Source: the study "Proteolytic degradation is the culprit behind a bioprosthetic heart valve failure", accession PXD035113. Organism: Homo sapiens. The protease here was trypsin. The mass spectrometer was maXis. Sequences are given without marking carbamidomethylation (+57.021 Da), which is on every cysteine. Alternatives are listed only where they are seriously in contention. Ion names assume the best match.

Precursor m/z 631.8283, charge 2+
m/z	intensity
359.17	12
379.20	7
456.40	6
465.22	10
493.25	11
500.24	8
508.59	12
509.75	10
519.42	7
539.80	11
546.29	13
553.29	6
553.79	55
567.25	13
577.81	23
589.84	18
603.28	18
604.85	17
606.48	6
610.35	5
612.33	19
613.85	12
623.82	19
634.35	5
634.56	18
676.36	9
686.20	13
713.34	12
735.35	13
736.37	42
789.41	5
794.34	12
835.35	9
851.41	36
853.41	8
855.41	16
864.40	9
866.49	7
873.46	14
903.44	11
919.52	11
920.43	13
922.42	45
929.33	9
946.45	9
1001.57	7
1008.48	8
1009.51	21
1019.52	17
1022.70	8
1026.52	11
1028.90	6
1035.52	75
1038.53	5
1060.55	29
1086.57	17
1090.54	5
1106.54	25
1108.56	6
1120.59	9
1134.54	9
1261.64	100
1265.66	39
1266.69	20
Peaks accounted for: y9-NH3^2 at 509.75 | y10^2 at 553.79 | y6 at 736.37 | y7 at 851.41 | y8 at 922.42 | y9 at 1035.52 | y10 at 1106.54
First choice: GVALADFNRDGK, very likely, 90%
Chemical formula: C54H87N17O18
Mass error: +0.4 ppm
Intensity explained: 27%
Backbone bonds with an ion: 5 of 11
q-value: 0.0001
Protein: Cartilage acidic protein 1 (CRTAC1, Q9NQ79)
Location: 294-305
Organism: Homo sapiens
Neutral mass: 1261.642 Da
Residues whose order the peaks leave open: G1-V2, F7-K12